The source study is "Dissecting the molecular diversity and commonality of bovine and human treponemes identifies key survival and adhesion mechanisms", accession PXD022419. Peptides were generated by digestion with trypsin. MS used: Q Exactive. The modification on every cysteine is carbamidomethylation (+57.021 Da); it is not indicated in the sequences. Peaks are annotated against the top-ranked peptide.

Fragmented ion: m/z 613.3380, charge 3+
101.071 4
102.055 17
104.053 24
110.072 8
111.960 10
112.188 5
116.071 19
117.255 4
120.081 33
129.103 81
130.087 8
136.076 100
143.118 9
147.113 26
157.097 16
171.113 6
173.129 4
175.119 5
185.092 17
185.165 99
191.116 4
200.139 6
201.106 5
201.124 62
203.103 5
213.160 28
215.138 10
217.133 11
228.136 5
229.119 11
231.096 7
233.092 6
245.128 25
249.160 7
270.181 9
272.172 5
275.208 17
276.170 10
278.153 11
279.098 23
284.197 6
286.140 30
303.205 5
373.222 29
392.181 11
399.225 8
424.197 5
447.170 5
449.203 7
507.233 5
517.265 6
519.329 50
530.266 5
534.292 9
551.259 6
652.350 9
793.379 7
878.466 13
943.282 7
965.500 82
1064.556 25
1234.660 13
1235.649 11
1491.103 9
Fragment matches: y(1) = 147.113, y(2) = 275.208, y(4) = 519.329, y(7) = 878.466, y(8) = 965.500, y(9) = 1064.556, y(11) = 1234.660, b(2) = 213.160, y(1)-H2O = 129.103, y(1)-NH3 = 130.087, a(2) = 185.165, int LG-CO = 143.118, int LG = 171.113, int DL-CO = 201.124, int TE-CO = 203.103, int PF-CO = 217.133, int DL = 229.119, int TE = 231.096, int PF = 245.128, int GLV = 270.181, int FK = 276.170, int YD = 279.098, int LGL = 284.197, int DLG = 286.140, int PFK = 373.222, int LYD = 392.181, int DLGL = 399.225, int STEE = 447.170, int YDLG = 449.203, imm. E = 102.055, imm. F = 120.081, imm. Y = 136.076
Best candidate: VLYDLGLVSTEEPFKK (confidence 0.99)
Calculated monoisotopic mass: 1836.9873 Da; Precursor error: +2.6 ppm; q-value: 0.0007; Neutral mass: 1836.992 Da; Residues the ladder does not order: V1-L2, Y3-L5, G6-L7, T10-E12, P13-F14